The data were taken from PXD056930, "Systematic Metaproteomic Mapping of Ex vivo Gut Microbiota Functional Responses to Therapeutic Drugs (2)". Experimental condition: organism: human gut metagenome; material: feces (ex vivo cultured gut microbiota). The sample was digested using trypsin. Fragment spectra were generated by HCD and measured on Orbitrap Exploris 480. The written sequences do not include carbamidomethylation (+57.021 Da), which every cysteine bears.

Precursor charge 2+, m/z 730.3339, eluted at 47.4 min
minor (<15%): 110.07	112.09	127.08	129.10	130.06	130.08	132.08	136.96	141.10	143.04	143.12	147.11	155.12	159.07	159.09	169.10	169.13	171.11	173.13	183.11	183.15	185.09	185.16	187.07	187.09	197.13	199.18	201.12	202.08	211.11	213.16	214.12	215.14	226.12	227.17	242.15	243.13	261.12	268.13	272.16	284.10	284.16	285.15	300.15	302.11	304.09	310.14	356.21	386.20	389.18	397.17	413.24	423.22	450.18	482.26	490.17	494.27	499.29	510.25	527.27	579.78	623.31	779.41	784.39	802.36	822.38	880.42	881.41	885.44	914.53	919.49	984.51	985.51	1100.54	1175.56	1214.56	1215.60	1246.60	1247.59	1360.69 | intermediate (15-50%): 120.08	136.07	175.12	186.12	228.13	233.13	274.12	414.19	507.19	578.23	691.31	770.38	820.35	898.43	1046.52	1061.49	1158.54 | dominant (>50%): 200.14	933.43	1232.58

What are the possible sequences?
DWPYQFEFTAR 0.99

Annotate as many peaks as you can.
112.09	immonium R-NH3
120.08	immonium F
136.07	immonium Y
159.09	immonium W
175.12	y1
274.12	a2
284.10	b2-H2O
302.11	b2
389.18	internal-PYQ
494.27	y4
579.78	y9++
623.31	y5
770.38	y6
880.42	y7-H2O
881.41	y7-NH3
898.43	y7
1061.49	y8
1158.54	y9
Another precursor seems to contribute: NIGEILELAGCDR (2+), giving b2 228.13, b3 285.15, b4 414.19, y3 450.18, y4 507.19, b5 527.27, y5 578.23, y6 691.31, y7 820.35, y8 933.43, y9 1046.52, y10 1175.56, y11 1232.58